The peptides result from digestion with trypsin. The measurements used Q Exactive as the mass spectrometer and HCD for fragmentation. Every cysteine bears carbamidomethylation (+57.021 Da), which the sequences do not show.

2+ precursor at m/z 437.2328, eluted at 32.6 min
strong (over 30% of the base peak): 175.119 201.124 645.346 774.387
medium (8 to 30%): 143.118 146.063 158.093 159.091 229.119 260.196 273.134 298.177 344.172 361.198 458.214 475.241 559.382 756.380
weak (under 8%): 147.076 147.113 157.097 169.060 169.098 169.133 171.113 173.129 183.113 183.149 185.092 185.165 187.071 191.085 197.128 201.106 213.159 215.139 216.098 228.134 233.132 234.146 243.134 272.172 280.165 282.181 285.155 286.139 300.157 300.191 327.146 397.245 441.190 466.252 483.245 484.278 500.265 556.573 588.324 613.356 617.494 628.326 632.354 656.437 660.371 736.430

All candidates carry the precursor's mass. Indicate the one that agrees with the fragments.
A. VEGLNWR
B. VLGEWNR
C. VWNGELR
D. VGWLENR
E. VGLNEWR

A. Matches (b and y ions) = 8 for A, 4 for B, 2 for C, 3 for D and 4 for E.

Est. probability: 0.99
Peak labels: y5 = 645.35 | y6 = 774.39 | a2 = 201.12 | y1 = 175.12 | b2 = 229.12 | y3 = 475.24 | y3-NH3 = 458.21 | imm(W) = 159.09 | y2-NH3 = 344.17 | y1-NH3 = 158.09 | y2 = 361.20 | y6-H2O = 756.38 | internal GL-CO = 143.12 | internal GLN = 285.16 | internal GL = 171.11 | internal EG = 187.07 | internal EGL = 300.16 | y5-NH3 = 628.33 | internal LN = 228.13 | internal EG-H2O = 169.06 | y4 = 588.32 | b3 = 286.14